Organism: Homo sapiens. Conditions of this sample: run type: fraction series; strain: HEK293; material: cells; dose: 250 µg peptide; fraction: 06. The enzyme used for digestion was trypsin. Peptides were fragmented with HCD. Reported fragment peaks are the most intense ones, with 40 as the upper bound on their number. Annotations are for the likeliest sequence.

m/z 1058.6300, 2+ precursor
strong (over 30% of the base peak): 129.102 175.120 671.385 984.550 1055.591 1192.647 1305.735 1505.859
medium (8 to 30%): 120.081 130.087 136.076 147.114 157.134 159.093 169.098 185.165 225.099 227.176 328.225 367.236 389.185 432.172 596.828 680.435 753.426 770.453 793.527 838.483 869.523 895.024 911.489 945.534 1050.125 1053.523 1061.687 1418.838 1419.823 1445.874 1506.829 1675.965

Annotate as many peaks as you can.
  175.120 y1
  227.176 b2
  328.225 b3
  596.828 y11++
  671.385 y6
  680.435 b7-H2O
  753.426 y14++
  770.453 y7
  793.527 b8-H2O
  838.483 y16++
  869.523 y8
  895.024 y17++
  984.550 y9
  1050.125 precursor-NH3++
  1055.591 y10
  1061.687 b10
  1192.647 y11
  1305.735 y12
  1445.874 b14
  1505.859 y14
  1675.965 y16

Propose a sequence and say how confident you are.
{"LLTLGLSLLHADVVPNATIR": "99%"}

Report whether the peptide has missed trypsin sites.
No site was missed.

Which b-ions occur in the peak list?
b2, b3, b10 and b14.

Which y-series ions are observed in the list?
y1, y6, y7, y8, y9, y10, y11, y12, y14, y16 and y17.

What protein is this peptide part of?
Putative inactive phosphatidylinositol 4-kinase alpha-like protein P1 (PI4KAP1, Q8N8J0), residues 95 to 114 (shared; other genes: 2).